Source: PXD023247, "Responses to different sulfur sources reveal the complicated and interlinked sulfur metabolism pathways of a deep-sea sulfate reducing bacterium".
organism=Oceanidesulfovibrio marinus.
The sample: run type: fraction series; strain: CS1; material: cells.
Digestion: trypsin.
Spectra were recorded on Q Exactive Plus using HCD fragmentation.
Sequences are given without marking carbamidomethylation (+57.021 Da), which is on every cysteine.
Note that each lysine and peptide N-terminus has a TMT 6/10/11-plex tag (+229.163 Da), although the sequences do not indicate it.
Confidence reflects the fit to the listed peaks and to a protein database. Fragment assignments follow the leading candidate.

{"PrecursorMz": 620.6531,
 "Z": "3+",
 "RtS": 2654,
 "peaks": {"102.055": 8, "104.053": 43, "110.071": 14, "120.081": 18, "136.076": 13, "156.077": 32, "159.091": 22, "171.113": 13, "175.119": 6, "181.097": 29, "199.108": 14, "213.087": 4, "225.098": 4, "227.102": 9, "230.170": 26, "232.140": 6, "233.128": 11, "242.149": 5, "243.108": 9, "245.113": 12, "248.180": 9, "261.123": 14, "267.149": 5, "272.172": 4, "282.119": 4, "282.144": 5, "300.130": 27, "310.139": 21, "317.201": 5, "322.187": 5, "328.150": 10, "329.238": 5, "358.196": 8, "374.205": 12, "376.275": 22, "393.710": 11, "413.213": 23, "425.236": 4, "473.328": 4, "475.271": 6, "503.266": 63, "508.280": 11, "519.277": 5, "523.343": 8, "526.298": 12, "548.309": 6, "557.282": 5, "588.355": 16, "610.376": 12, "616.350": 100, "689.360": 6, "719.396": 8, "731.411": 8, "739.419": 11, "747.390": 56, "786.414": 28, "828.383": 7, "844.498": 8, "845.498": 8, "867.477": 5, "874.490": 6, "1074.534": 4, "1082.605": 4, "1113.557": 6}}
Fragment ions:
ion	m/z
y1 +H	156.077
y2 +S	243.108
y3 +G	300.130
y4 +L	413.213
y5 +L	526.298
y6 +Y	689.360
y7 +P	786.414
y7^2+	393.710
y10 +PTE	1113.557
y10^2+	557.282
b3 +GSE	503.266
b4 +I	616.350
b5 +M	747.390
b8 +PTE	1074.534
y2-H2O	225.098
y3-H2O	282.119
a3	475.271
a4	588.355
a5	719.396
LG internal	171.113
PT-H2O internal	181.097
PT internal	199.108
EP internal	227.102
PY-CO internal	233.128
PY internal	261.123
PTE-H2O internal	310.139
PTE internal	328.150
PYL internal	374.205
imm(E)	102.055
imm(M)	104.053
imm(H)	110.071
imm(Y)	136.076
whole tag	230.170
Hits:
1. GSEIMPTEPYLLGSH, confident
PTMs: only the fixed ones; Calculated mass: 1858.9338 Da; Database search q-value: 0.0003; Taxon: Oceanidesulfovibrio marinus; Specificity: one end was not made by the enzyme; Residues the ladder does not order: G1-E3, P6-E8